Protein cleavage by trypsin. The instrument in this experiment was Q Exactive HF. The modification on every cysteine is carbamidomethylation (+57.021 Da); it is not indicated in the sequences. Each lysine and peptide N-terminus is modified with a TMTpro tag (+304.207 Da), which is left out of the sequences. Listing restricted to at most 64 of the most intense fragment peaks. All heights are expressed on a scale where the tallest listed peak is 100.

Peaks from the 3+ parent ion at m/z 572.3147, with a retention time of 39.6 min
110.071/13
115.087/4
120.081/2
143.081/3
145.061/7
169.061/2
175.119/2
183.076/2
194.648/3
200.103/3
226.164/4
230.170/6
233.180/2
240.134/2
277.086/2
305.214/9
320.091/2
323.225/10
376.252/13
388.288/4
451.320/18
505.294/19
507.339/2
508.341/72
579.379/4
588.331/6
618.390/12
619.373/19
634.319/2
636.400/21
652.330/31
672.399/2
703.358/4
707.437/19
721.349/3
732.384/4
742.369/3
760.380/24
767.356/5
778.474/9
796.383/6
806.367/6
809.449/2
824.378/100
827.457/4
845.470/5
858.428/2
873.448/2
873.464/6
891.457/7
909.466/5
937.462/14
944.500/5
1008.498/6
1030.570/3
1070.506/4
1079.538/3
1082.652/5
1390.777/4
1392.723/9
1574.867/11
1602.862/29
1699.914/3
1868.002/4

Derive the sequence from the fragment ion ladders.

Neutral precursor mass: 1713.922 Da, from m/z 572.3147 at charge 3+.

y series from the C-terminal end, starting value H2O + H+ (19.018):
y1 451.320: +432.302 = K(+304.21)
y2 508.341: +57.021 = G
y3 636.400: +128.059 = Q
y4 707.437: +71.037 = A
y5 778.474: +71.037 = A
The gap from the last y ion to the whole peptide (MH+) is 936.46, which corresponds to a gap (residues unknown)

b series from the N-terminal end, starting value H+ (1.007):
b1 376.252: +375.245 = A with the terminal +304.21
b2 505.294: +129.042 = E
b3 652.330: +147.036 = M(+15.99)
b4 767.356: +115.026 = tentatively D
b5 824.378: +57.022 = G
b6 937.462: +113.084 = L/I
b7 1008.498: +71.036 = A
b8 1079.538: +71.040 = A
From the last b ion to the whole peptide (MH+, less water): 617.38 = a gap (residues unknown)

Result: AEM(+15.99)[gap 115.026]GLAAQGK, incomplete where a mass is shown. L is written for L/I.

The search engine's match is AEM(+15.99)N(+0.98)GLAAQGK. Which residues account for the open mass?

- N(+0.98): calculated 115.027, observed 115.026
Total: 1713.922 Da calculated, 1713.922 Da from the precursor.

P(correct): 0.99
Explained peaks: 451.32 [y1] | 226.16 [y1++] | 508.34 [y2] | 636.40 [y3] | 707.44 [y4] | 778.47 [y5] | 376.25 [b1] | 505.29 [b2] | 652.33 [b3] | 767.36 [b4] | 824.38 [b5] | 937.46 [b6] | 1008.50 [b7] | 1079.54 [b8] | 618.39 [y3-H2O] | 619.37 [y3-NH3] | 588.33 [b3-CH4SO] | 634.32 [b3-H2O] | 703.36 [b4-CH4SO] | 760.38 [b5-CH4SO] | 806.37 [b5-H2O] | 873.46 [b6-CH4SO] | 944.50 [b7-CH4SO] | 796.38 [a5] | 909.47 [a6] | 115.09 [internal AA-CO] | 143.08 [internal AA] | 200.10 [internal AQ] | 277.09 [internal EM(+15.99)] | 320.09 [internal M(+15.99)N(+0.98)G] | 305.21 [cleaved tag]